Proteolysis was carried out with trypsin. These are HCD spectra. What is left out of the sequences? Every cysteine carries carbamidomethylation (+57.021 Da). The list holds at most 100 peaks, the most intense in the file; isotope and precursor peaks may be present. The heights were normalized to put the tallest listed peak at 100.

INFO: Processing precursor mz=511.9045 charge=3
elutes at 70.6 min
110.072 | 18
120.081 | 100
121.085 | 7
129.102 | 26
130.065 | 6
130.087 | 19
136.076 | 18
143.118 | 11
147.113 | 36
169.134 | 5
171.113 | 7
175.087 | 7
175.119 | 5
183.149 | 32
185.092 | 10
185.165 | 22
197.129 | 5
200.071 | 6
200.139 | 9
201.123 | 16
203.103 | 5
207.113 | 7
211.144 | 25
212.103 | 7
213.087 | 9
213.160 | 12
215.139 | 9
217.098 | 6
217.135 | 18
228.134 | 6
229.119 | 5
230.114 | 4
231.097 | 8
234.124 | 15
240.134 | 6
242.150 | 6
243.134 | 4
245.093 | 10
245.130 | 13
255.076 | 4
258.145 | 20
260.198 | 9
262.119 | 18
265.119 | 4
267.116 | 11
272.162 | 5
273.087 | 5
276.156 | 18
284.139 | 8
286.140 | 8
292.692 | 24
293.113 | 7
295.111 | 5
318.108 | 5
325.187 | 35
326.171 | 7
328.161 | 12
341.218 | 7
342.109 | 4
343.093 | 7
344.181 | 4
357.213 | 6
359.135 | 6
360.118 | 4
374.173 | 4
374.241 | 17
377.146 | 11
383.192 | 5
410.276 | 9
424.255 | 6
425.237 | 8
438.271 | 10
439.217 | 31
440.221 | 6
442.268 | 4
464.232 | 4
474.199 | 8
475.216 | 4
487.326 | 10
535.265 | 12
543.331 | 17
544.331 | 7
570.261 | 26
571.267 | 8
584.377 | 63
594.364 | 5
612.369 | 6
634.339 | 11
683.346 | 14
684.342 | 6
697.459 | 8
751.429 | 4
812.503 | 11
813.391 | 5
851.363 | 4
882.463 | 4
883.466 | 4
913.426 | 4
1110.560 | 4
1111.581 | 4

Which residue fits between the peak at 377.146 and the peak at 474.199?
The residue matching the gap of 97.053 is proline (P), residue mass 97.053.

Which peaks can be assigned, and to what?
147.11: y1+, 276.16: y2+, 439.22: y3+, 570.26: y4+, 683.35: y5+, 913.43: y7+, 262.12: b2+, 377.15: b3+, 474.20: b4+, 851.36: b7+, 129.10: y1-H2O+, 130.09: y1-NH3+, 258.15: y2-H2O+, 245.09: b2-NH3+, 359.14: b3-H2O+, 360.12: b3-NH3+, 234.12: a2+, 326.17: internal TEL-H2O, 344.18: internal TEL, 374.17: internal ELM, 475.22: internal PFTE, 120.08: imm(F), 136.08: imm(Y), 121.09: imm(F) iso1, 440.22: y3+ iso1, 571.27: y4+ iso1

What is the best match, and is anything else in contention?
{"NFDPFTELMYEK": "very strong, 99%"}

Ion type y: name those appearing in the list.
y1, y2, y3, y4, y5 and y7.